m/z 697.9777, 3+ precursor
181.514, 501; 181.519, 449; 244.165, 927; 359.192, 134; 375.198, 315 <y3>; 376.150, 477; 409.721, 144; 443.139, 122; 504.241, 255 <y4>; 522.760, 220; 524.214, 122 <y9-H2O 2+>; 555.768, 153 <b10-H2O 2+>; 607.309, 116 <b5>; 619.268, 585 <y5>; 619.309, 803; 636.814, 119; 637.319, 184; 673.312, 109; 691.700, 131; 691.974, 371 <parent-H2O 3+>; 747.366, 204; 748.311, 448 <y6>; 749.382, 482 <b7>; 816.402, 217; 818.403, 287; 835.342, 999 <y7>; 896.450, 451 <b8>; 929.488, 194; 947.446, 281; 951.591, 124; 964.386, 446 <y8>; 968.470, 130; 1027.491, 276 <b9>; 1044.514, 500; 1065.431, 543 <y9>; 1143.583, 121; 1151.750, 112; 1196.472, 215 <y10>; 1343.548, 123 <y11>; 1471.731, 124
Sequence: YKVTDAAFMTESEDEAER [high, 99%]
Calculated monoisotopic mass: 2090.9103 Da
Bonds covered: 10 of 17
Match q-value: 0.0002
Observed mass: 2090.911 Da
Order not shown by the fragments: Y1-D5, A16-R18

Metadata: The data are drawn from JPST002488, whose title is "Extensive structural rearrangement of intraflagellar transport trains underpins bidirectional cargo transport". organism=Chlamydomonas reinhardtii. The study determines the structure of retrograde intraflagellar transport trains in Chlamydomonas cilia using cryo-electron tomography and in situ cross-linking mass spectrometry. Cilia from a temperature-sensitive dynein-2 mutant, shifted to the restrictive temperature to enrich retrograde trains, were cross-linked with DSSO during deciliation. Size-exclusion fractions of the digest were analysed by LC-MS in two independent preparations. Sample details: strain: CC-4422 (dhc1b-3, mt+); genotype: dhc1b-3 temperature-sensitive dynein-2 heavy chain mutant; material: cilia; treatment: 34 °C for 10 hours, in situ DSSO cross-linking; medium: Tris-acetate-phosphate (TAP); extract: DSSO cross-linked peptides, size exclusion chromatography fraction; fraction: SEC C4. Proteolysis: trypsin. Source instrument: Orbitrap Eclipse.